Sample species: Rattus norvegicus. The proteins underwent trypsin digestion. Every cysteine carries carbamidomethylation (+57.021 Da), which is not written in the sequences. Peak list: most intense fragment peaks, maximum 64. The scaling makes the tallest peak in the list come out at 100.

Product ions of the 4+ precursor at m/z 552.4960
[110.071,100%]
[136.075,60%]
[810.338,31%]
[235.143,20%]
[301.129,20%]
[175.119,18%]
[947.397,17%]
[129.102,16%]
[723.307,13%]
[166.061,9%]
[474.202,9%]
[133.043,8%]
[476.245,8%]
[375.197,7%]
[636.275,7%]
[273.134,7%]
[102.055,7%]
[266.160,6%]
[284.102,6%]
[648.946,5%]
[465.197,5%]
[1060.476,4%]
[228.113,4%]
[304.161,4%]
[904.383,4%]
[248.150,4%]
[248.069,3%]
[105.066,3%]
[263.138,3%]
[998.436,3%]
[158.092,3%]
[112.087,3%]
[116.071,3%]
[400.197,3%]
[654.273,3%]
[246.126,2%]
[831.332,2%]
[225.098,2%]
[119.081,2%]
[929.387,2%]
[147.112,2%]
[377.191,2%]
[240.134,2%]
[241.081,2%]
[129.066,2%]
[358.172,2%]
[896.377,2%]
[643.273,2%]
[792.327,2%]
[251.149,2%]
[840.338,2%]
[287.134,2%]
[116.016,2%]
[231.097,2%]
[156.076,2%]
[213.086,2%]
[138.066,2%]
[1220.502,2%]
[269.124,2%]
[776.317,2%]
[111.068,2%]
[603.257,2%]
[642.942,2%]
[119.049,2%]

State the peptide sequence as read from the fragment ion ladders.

The precursor has m/z 552.4960 and charge 4+, which gives a neutral mass of 2205.955 Da.

y series | from C-terminus | start H2O + H+ (19.018):
y1 175.119: +156.101 = R
y2 304.161: +129.042 = E
y3 375.197: +71.036 = A
y4 476.245: +101.048 = T
y5 636.275: +160.030 = C(+57.02)
y6 723.307: +87.032 = S
y7 810.338: +87.031 = S
y8 947.397: +137.059 = H
y9 1060.476: +113.079 = L/I
y10 1220.502: +160.026 = C(+57.02)
Final y -> MH+: 986.46 = unidentified residues

The b-ion series, read from the N-terminus, with a start of 1.007 (one proton):
b2 263.138: +262.131 = a gap that may be V + Y (this step gives no order)
b3 400.197: +137.059 = H

The complement of y 1220.502 lies 587.27 from b 400.197: unidentified residues

These singly charged ions give only part of the sequence: <gap 262.131>H<gap 587.27>CLHSSCTAER. Each L may be isoleucine.

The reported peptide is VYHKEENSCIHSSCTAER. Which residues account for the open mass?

- VY: calculated 262.132, observed 262.131
- KEENS: calculated 587.255, observed 587.27
The whole peptide comes to 2205.953 Da, against 2205.955 measured.

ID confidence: high, 99%
Peak identities:
- 110.071: imm H
- 136.075: imm Y
- 810.338: y7
- 235.143: a2
- 301.129: YH internal
- 175.119: y1
- 947.397: y8
- 723.307: y6
- 474.202: y8++
- 133.043: imm C(cam)
- 476.245: y4
- 375.197: y3
- 636.275: y5
- 273.134: YH-CO internal
- 102.055: imm E
- 266.160: HK internal
- 648.946: y16+++
- 465.197: y8-H2O++
- 1060.476: y9
- 304.161: y2
- 904.383: y15++
- 248.069: SC internal
- 263.138: b2
- 158.092: y1-NH3
- 112.087: imm R-NH3
- 400.197: b3
- 654.273: y11++
- 831.332: y14-H2O++
- 225.098: HS internal
- 929.387: y8-H2O
- 358.172: y3-NH3
- 792.327: y7-H2O
- 251.149: IH internal
- 840.338: y14++
- 287.134: y2-NH3
- 1220.502: y10
- 603.257: y15+++